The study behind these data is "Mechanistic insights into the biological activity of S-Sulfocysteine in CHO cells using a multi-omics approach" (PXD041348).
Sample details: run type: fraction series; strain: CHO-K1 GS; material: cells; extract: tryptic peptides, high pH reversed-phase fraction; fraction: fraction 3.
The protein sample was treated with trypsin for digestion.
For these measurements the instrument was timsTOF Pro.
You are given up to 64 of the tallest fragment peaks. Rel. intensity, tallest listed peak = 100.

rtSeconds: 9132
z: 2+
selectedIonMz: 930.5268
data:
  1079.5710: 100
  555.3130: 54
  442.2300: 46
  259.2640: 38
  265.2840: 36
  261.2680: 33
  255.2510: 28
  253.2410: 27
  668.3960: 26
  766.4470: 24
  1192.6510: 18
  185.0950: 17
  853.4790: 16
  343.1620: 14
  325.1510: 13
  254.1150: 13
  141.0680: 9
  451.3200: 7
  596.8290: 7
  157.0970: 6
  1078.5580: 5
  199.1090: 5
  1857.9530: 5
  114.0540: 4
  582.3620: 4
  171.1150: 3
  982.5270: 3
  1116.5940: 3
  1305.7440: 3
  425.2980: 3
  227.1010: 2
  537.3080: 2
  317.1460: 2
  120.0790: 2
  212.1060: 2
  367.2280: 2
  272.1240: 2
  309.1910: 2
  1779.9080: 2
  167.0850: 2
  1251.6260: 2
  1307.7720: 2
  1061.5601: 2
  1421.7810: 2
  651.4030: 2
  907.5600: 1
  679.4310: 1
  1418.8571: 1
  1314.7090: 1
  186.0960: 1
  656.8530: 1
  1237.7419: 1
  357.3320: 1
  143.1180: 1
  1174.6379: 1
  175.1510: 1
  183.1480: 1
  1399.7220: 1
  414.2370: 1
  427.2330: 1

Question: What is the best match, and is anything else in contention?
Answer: [Acetyl]-AASAVLILPESPSMK[TMTpro]
Reliability: confident, 99%
Lower-ranked matches: none in contention

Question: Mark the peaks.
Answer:
- 451.32: y1
- 582.36: y2
- 766.45: y4
- 853.48: y5
- 982.53: y6
- 1079.57: y7
- 1192.65: y8
- 596.83: y8^2+
- 1305.74: y9
- 114.05: b1
- 185.10: b2
- 272.12: b3
- 343.16: b4
- 442.23: b5
- 555.31: b6
- 668.40: b7
- 1061.56: y7-H2O
- 1174.64: y8-H2O
- 254.12: b3-H2O
- 325.15: b4-H2O
- 537.31: b6-H2O
- 157.10: a2
- 414.24: a5
- 199.11: internal PE-CO
- 227.10: internal PE
- 186.10: b2 isotope